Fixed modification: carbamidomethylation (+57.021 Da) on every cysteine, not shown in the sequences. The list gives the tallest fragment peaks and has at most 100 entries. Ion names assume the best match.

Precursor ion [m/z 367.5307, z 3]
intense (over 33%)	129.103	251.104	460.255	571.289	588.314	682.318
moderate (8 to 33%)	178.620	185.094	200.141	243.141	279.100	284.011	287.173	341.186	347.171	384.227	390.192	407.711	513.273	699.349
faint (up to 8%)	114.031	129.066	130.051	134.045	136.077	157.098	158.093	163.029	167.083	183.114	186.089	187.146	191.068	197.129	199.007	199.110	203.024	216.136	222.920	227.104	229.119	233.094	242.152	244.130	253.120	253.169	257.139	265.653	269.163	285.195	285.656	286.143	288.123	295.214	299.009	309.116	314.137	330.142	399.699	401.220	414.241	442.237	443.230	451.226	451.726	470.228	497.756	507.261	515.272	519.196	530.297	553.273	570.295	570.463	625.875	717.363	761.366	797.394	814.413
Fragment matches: {"134.05": "y(1)", "157.10": "int. SP-CO", "167.08": "int. SP-H2O", "183.11": "b(2)-NH3", "185.09": "int. SP", "191.07": "y(2)", "199.11": "int. PE-CO", "200.14": "b(2)", "216.14": "int. KS", "227.10": "int. PE", "242.15": "int. QL", "257.14": "b(5) 2+", "269.16": "b(3)-H2O", "285.66": "y(5)-H2O 2+", "287.17": "b(3)", "314.14": "int. SPE", "330.14": "y(3)-NH3", "347.17": "y(3)", "384.23": "b(4)", "407.71": "y(7) 2+", "442.24": "int. KSPE", "443.23": "y(4)-NH3", "451.23": "y(8) 2+", "451.73": "y(8) 2+ iso1", "460.26": "y(4)", "513.27": "b(5)", "515.27": "y(9) 2+", "571.29": "y(5)-NH3", "588.31": "y(5)", "699.35": "y(6)-H2O", "717.36": "y(6)", "797.39": "y(7)-NH3", "814.41": "y(7)"}
Candidate: AKSPEQLRGD
Estimated confidence: secure
Formula: C45H77N15O17 | Monoisotopic mass: 1099.5622 Da | Precursor mass error: +7.3 ppm | Bond coverage: 9 of 9 | Taxon: Homo sapiens | Neutral mass: 1099.570 Da | Order not shown by the fragments: none

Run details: The sample originates from Homo sapiens. Fragmentation was carried out by HCD.